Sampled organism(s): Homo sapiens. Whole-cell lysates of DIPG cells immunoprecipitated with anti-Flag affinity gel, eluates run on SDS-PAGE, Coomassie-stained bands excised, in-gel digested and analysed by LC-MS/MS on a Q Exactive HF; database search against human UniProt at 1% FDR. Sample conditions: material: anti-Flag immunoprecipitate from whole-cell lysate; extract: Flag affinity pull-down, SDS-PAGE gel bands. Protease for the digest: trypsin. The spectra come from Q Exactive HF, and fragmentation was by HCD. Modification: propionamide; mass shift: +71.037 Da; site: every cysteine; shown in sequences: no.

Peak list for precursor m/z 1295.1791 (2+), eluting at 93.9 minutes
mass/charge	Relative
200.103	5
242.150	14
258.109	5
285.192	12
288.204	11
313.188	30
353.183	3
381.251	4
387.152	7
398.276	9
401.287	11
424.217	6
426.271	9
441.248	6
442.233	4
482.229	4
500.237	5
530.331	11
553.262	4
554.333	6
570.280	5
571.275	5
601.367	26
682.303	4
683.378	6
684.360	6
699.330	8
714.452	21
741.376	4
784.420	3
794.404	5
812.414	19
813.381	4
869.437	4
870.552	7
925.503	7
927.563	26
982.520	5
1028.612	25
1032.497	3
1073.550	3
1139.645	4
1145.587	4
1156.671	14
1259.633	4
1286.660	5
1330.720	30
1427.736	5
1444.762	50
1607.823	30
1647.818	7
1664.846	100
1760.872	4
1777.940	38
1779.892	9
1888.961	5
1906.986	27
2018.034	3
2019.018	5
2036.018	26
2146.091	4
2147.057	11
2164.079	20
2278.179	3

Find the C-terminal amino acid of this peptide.
The residue is arginine (R).

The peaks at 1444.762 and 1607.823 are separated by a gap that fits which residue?
Peak-to-peak difference 163.061; matches tyrosine (Y), residue mass 163.063.

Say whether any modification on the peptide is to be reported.
Modifications to report: none.

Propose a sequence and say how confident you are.
IGAAIQEELGYNCQTGGVIAEILR
Match probability: 0.99

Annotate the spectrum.
288.20 (y2), 401.29 (y3), 530.33 (y4), 601.37 (y5), 714.45 (y6), 870.55 (y8), 927.56 (y9), 1028.61 (y10), 1156.67 (y11), 1330.72 (y12), 1444.76 (y13), 1607.82 (y14), 1664.85 (y15), 1777.94 (y16), 1906.99 (y17), 2036.02 (y18), 2164.08 (y19), 242.15 (b3), 313.19 (b4), 426.27 (b5), 554.33 (b6), 683.38 (b7), 812.41 (b8), 925.50 (b9), 982.52 (b10), 1145.59 (b11), 1259.63 (b12), 1139.65 (y11-NH3), 1427.74 (y13-NH3), 1647.82 (y15-NH3), 1888.96 (y17-H2O), 2147.06 (y19-NH3), 794.40 (b8-H2O), 285.19 (a4), 398.28 (a5), 784.42 (a8), 1286.66 (prec-NH3²⁺), 200.10 (internal GAA), 258.11 (internal QE), 387.15 (internal QEE), 442.23 (internal AIQE), 500.24 (internal IQEE)

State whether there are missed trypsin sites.
No.